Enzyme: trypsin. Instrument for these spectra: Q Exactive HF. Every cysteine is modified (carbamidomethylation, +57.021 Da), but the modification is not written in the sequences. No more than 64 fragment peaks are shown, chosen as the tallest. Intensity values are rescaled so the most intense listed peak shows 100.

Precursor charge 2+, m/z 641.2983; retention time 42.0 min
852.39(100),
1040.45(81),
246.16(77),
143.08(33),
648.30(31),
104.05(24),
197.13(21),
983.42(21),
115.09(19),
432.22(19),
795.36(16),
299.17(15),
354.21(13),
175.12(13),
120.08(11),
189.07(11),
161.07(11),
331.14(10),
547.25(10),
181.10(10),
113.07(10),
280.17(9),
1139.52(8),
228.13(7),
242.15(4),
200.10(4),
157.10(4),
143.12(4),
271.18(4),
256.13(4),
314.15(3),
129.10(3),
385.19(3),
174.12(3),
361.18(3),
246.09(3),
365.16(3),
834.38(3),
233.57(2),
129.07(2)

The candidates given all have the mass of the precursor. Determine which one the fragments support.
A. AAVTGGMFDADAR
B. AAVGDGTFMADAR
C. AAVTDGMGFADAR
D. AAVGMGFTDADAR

D, sequence AAVGMGFTDADAR.

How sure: 99%
Fragment assignments: 175.12: y1 +R, 246.16: y2 +A, 361.18: y3 +D, 432.22: y4 +A, 547.25: y5 +D, 648.30: y6 +T, 795.36: y7 +F, 852.39: y8 +G, 983.42: y9 +M, 1040.45: y10 +G, 1139.52: y11 +V, 143.08: b2 +AA, 242.15: b3 +V, 299.17: b4 +G, 834.38: y8-H2O, 115.09: a2, 271.18: a4, 129.10: VG-CO internal, 157.10: VG internal, 161.07: GM-CO internal, 189.07: GM internal, 228.13: AVG internal, 246.09: GMG internal, 104.05: imm(M), 120.08: imm(F)